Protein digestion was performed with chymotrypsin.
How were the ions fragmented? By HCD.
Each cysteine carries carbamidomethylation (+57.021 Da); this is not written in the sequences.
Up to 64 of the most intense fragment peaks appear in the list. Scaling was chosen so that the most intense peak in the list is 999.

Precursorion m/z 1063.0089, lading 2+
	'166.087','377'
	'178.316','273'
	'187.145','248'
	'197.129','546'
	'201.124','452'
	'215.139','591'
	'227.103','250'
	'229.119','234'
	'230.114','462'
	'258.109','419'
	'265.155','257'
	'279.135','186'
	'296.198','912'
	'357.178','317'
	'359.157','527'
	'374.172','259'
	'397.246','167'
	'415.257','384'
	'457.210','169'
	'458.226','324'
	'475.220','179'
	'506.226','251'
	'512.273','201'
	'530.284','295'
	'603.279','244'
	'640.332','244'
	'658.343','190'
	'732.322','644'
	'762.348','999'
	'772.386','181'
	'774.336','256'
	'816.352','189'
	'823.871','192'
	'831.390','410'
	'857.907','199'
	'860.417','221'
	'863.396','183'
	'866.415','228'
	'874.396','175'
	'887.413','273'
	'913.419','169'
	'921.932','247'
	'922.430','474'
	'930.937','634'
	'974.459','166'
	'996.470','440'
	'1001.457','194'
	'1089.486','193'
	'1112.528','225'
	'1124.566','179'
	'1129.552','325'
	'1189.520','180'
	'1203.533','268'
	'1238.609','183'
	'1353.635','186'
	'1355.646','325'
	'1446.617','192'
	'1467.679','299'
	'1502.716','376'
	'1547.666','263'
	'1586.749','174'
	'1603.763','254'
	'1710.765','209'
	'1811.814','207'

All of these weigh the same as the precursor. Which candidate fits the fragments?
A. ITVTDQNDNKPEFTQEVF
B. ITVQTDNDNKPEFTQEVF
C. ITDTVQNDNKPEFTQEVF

Select A (ITVTDQNDNKPEFTQEVF). Matched fragment ions of the b and y series: 22 for A, 19 for B and 19 for C.

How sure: 0.99
Annotation:
mz,ion
166.09,y1
265.16,y2
996.47,y8
1124.57,y9
1238.61,y10
1353.64,y11
1467.68,y12
1710.77,y14
1811.81,y15
215.14,b2
415.26,b4
530.28,b5
658.34,b6
772.39,b7
887.41,b8
1001.46,b9
1129.55,b10
1355.65,b12
1502.72,b13
1603.76,b14
866.42,b15^2
930.94,b16^2
197.13,b2-H2O
296.20,b3-H2O
397.25,b4-H2O
512.27,b5-H2O
640.33,b6-H2O
1112.53,b10-NH3
1586.75,b14-NH3
857.91,b15-NH3^2
921.93,b16-H2O^2
922.43,b16-NH3^2
187.15,a2
201.12,internal TV
227.10,internal PE
229.12,internal EV
230.11,internal TQ
258.11,internal QE
357.18,internal QEV
359.16,internal TQE
374.17,internal PEF
458.23,internal TQEV
475.22,internal PEFT
506.23,internal EFTQ
603.28,internal PEFTQ
732.32,internal PEFTQE